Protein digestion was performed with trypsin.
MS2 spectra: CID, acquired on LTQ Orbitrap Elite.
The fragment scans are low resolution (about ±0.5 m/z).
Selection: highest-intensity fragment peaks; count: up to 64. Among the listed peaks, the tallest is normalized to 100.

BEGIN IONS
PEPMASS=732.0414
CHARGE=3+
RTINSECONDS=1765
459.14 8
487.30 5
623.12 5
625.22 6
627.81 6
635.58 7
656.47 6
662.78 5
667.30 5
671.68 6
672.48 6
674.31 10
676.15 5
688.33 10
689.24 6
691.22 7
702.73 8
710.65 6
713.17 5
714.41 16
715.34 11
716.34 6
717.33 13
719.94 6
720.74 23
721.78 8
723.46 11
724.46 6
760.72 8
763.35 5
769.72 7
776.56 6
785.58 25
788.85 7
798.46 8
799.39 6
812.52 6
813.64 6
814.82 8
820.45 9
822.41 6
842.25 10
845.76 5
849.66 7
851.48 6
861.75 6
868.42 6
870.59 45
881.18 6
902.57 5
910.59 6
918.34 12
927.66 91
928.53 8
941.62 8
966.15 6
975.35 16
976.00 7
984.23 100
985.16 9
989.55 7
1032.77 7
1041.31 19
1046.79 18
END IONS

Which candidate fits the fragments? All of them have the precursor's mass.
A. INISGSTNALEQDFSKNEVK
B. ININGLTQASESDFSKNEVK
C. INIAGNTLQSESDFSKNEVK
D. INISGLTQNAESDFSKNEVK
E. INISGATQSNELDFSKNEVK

B
b and y ions with a match: 7 for A, 12 for B, 8 for C, 9 for D and 9 for E.

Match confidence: near certain
Identified fragments: 625.22 -> b6, 785.58 -> y14++, 842.25 -> y15++, 851.48 -> y7, 870.59 -> y16++, 927.66 -> y17++, 984.23 -> y18++, 1041.31 -> y19++